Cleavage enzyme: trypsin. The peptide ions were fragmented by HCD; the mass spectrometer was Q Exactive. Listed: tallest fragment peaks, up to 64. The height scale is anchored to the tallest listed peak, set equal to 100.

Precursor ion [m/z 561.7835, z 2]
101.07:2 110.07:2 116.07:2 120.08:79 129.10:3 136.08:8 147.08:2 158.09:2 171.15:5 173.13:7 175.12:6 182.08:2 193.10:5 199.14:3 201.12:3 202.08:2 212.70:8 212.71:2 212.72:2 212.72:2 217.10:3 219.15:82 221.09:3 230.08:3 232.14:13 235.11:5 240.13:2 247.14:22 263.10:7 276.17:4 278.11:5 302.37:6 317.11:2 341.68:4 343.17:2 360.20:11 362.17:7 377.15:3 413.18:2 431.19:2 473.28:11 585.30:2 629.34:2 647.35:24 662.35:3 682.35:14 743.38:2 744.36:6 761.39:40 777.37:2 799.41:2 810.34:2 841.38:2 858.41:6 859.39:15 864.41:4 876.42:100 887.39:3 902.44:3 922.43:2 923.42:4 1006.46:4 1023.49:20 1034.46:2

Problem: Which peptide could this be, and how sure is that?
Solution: VFDNSSLQGR
Posterior probability: 0.99

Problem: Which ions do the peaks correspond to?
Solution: 101.07 is imm. Q, 120.08 is imm. F, 158.09 is y(1)-NH3, 173.13 is internal-SL-CO, 175.12 is y(1), 201.12 is internal-SL, 202.08 is internal-NS, 219.15 is a(2), 230.08 is internal-DN, 232.14 is y(2), 235.11 is internal-FD-CO, 247.14 is b(2), 263.10 is internal-FD, 317.11 is internal-DNS, 343.17 is y(3)-NH3, 360.20 is y(3), 362.17 is b(3), 377.15 is internal-FDN, 473.28 is y(4), 629.34 is y(6)-H2O, 647.35 is y(6), 743.38 is y(7)-H2O, 744.36 is y(7)-NH3, 761.39 is y(7), 858.41 is y(8)-H2O, 859.39 is y(8)-NH3, 876.42 is y(8), 1006.46 is y(9)-NH3, 1023.49 is y(9)

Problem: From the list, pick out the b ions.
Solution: b2 and b3.

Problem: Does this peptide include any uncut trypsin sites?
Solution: No site was missed.

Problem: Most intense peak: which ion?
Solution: The annotation at m/z 876.42 is y(8), which stands for the last 8 residues (DNSSLQGR), charge 1+.

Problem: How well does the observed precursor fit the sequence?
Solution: A theoretical m/z of 561.7805 puts the error at +5.3 ppm.